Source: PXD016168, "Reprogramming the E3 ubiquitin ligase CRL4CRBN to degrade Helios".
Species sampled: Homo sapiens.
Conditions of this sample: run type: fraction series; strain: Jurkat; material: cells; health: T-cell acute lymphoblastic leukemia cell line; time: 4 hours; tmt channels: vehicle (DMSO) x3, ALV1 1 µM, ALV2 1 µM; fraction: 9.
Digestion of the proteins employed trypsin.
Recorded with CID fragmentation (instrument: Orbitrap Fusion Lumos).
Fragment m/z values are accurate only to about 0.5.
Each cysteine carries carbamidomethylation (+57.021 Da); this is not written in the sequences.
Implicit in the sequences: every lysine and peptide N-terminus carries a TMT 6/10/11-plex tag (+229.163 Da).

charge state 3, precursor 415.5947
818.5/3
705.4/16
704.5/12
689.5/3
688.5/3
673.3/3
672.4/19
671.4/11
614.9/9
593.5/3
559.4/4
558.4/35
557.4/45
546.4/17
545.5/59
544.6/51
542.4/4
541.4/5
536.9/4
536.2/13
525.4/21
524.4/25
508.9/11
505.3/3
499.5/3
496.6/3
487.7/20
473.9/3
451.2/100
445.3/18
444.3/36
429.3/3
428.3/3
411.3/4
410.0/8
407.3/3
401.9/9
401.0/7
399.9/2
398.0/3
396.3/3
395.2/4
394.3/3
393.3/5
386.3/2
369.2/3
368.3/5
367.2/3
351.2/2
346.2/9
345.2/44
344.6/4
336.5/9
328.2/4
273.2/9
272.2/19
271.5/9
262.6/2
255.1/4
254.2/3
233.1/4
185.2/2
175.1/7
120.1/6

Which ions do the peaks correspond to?
y7++: 451.2
b3: 557.4
b1: 345.2
b2: 444.3
y4-NH3: 524.4
b6++: 487.7
y2: 272.2
b7++: 536.2
b4: 704.5
y5-NH3: 671.4
y4++: 271.5
y1: 175.1
immonium F: 120.1
y4: 541.4
y2-NH3: 255.1
y2-H2O: 254.2
y5: 688.5
y3: 428.3

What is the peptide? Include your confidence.
DVLFIRPR - 99%

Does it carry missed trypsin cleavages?
There are none.

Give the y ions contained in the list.
y1, y2, y3, y4, y5 and y7.

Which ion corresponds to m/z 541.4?
m/z 541.4 represents y4, namely the last 4 residues (IRPR), charge 1+.